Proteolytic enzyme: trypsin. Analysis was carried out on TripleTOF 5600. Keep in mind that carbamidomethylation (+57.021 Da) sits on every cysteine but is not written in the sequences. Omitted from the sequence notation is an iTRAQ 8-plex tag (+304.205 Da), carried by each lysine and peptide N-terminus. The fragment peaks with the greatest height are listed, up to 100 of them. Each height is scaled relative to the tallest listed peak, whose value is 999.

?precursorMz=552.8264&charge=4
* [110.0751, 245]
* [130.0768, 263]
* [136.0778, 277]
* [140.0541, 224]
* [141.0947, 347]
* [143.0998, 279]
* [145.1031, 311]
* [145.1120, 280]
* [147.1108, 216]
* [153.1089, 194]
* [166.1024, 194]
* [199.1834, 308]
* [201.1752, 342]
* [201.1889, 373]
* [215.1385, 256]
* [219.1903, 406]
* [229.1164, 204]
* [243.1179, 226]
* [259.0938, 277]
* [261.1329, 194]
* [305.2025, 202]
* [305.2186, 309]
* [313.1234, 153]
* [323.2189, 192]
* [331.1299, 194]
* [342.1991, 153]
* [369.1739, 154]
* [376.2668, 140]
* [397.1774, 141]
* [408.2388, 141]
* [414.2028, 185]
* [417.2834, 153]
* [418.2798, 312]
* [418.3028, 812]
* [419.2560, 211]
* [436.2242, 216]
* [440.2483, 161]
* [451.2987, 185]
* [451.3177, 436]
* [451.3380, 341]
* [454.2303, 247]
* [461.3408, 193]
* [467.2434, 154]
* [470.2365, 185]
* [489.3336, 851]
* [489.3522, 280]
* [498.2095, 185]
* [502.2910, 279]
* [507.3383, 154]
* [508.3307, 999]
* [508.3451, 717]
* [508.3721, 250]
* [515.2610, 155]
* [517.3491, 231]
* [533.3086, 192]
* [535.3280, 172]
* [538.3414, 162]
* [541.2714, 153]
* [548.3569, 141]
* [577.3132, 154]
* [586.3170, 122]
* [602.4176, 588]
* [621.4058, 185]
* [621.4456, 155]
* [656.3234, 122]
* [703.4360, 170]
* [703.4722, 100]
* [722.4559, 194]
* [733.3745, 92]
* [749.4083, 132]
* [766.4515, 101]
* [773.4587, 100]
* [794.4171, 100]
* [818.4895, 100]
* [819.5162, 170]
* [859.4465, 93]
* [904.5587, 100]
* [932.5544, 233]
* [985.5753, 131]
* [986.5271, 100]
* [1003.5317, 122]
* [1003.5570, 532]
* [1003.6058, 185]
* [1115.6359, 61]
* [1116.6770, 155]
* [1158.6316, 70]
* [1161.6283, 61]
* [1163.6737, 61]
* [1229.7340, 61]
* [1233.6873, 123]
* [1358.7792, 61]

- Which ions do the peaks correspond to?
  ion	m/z
y1 +K	451.3177
y2 +G	508.3451
b1 +I	418.3028
b2 +A	489.3336
b3 +L	602.4176
b4 +T	703.4722
b5 +D	818.4895
b7 +NA	1003.5570
b8 +I	1116.6770
b9 +I	1229.7340
b10 +E	1358.7792
b7-18	985.5753
b7-17	986.5271
a2	461.3408

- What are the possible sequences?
  1. IALTDNAIIEQTLGK [99%]

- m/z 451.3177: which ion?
  The annotation at m/z 451.3177 is y1, which stands for the last residue (K), charge 1+.

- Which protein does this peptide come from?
  60S ribosomal protein (Ahy_B06g086064, A0A444YWM5), residues 162 to 176.

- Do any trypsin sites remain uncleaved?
  Count: 0.